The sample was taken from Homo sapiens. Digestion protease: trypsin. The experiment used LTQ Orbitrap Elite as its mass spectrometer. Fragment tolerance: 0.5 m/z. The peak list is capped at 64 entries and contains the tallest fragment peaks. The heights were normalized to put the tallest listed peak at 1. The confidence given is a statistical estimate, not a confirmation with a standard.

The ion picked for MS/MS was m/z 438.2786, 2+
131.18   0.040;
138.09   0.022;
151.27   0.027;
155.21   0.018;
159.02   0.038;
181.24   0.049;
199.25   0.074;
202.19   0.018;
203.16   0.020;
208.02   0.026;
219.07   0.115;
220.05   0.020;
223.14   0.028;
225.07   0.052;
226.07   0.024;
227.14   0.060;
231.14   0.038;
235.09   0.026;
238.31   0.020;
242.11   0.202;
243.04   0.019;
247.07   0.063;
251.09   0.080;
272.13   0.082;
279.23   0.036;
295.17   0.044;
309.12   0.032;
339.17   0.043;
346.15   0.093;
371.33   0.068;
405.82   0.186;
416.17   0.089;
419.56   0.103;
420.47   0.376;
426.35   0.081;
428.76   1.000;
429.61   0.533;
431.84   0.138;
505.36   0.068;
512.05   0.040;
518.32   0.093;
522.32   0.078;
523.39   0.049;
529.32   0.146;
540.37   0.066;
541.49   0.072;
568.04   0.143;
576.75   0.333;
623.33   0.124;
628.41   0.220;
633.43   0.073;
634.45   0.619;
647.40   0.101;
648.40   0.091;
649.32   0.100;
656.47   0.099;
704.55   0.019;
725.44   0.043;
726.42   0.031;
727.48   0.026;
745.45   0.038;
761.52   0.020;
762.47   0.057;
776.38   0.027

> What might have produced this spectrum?
#1 LQELIQK[Label:2H(4)] (95%)

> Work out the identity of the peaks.
y1 (151.27), b2-NH3 (225.07), b2 (242.11), y2 (279.23), b3 (371.33), y4 (505.36), y5 (634.45), b6 (725.44), y6-NH3 (745.45), y6 (762.47)